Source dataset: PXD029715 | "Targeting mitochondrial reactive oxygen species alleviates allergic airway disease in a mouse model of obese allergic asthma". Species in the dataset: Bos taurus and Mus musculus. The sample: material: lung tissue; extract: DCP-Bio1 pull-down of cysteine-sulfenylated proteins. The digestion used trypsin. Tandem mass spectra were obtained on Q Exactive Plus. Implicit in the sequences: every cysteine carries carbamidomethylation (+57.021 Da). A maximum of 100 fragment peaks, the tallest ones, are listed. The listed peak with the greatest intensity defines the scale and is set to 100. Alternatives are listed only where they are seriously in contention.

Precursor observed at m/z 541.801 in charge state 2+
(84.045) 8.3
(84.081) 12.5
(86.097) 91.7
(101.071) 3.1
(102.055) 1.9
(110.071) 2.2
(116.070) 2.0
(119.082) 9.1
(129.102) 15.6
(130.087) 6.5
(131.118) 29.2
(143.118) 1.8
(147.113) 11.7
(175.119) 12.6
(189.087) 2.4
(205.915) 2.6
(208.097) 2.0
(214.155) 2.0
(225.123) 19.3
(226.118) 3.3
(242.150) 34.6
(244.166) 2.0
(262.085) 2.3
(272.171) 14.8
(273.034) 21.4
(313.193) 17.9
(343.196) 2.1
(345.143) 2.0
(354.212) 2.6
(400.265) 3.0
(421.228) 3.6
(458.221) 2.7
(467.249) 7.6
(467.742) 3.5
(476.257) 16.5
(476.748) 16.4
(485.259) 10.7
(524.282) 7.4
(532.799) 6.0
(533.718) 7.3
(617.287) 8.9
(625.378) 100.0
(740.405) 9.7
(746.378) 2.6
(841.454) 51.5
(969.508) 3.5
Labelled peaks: 175.12 (y1 +R) | 272.17 (y2 +P) | 400.27 (y3 +K) | 625.38 (y5 +PQ) | 313.19 (y5(2+)) | 740.41 (y6 +D) | 841.45 (y7 +T) | 421.23 (y7(2+)) | 969.51 (y8 +Q) | 485.26 (y8(2+)) | 242.15 (b2 +IQ) | 343.20 (b3 +T) | 458.22 (b4 +D) | 476.26 (y8-18(2+)) | 476.75 (y8-17(2+)) | 225.12 (b2-17) | 214.16 (a2) | 532.80 (precursor-18(2+)) | 226.12 (internal PQ) | 345.14 (internal QTD) | 354.21 (internal PQK) | 84.05 (Q-17 immonium) | 84.08 (K-17 immonium) | 86.10 (L/I immonium) | 101.07 (Q immonium)
Call: IQTDPQKPR (prob. 0.99)
Modifications: none | Molecular formula: C46H79N15O15 | Calculated monoisotopic mass: 1081.5880 Da | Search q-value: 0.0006 | From protein: Nephronectin (Npnt, Q91V88) | Position in protein: 374-382